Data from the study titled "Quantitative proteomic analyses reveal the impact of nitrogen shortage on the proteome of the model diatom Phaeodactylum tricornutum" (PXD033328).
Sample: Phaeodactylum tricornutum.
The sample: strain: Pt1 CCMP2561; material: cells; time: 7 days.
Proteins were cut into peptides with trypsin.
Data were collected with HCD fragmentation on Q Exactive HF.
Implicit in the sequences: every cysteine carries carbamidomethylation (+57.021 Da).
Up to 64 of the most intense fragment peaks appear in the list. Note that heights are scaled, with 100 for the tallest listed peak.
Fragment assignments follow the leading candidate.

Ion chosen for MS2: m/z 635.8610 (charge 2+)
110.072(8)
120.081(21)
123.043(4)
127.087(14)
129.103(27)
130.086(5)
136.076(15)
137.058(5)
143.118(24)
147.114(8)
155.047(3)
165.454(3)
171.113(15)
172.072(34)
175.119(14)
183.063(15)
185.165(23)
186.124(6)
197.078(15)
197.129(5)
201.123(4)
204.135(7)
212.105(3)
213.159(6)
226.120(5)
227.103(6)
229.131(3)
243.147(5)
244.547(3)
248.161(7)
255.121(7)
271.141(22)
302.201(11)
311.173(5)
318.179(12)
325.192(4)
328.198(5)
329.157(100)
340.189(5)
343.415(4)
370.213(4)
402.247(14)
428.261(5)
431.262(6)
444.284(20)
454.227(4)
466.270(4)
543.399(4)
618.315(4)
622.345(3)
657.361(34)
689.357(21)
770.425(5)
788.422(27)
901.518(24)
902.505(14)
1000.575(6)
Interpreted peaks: 175.12 = y1+, 402.25 = y4+, 618.32 = y6+, 689.36 = y7+, 788.42 = y8+, 901.52 = y9+, 1000.58 = y10+, 172.07 = b2+, 271.14 = b3+, 370.21 = b4+, 770.43 = y8-H2O+, 155.05 = b2-NH3+, 466.27 = b5-NH3+, 243.15 = a3+
Candidates:
- GNVVLVATDVAGR, probability 0.99
Chemical formula: C54H95N17O18 | Intensity explained: 27% | Bond coverage: 8 of 12 | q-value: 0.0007 | Source protein: RNA helicase (PTTT1_LOCUS9386, A0A8J9S1R7) | Neutral mass: 1269.707 Da | Residues whose order the peaks leave open: G1-N2, T8-D9, V10-G12